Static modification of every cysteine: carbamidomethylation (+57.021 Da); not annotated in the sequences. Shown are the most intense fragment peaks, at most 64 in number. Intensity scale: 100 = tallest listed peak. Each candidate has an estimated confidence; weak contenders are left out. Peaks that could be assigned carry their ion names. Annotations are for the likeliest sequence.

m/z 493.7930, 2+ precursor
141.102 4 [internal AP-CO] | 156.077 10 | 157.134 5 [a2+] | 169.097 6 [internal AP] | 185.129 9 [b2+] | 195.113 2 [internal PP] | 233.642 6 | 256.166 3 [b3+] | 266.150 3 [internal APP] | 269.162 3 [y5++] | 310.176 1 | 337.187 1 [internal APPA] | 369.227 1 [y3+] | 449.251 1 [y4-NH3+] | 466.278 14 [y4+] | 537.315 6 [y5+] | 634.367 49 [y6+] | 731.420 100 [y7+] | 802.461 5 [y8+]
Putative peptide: ALAPPAPPPR
How sure: firm, 99%
Other candidates: n/a
Mods: none | Formula: C46H75N13O11 | Precursor mass error: +0.6 ppm | Bonds covered: 6 of 9 | Protein match: Nesprin-1-like isoform X1 (LOC113497210, A0A7E5VVT2) | Location: 7922-7931 | Species: Trichoplusia ni | Stretches of unproven order: A1-L2, P8-R10

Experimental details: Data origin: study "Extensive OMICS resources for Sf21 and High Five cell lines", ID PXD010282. The study covers Spodoptera frugiperda and Trichoplusia ni. Sample conditions: strain: High Five; material: cells; extract: tryptic peptides, high pH reversed-phase prefractionated; method: MaxQuant Andromeda peak list, HCD FTMS. For digestion, trypsin was used. Fragments with a clear isotope pattern were recalculated as singly charged ions.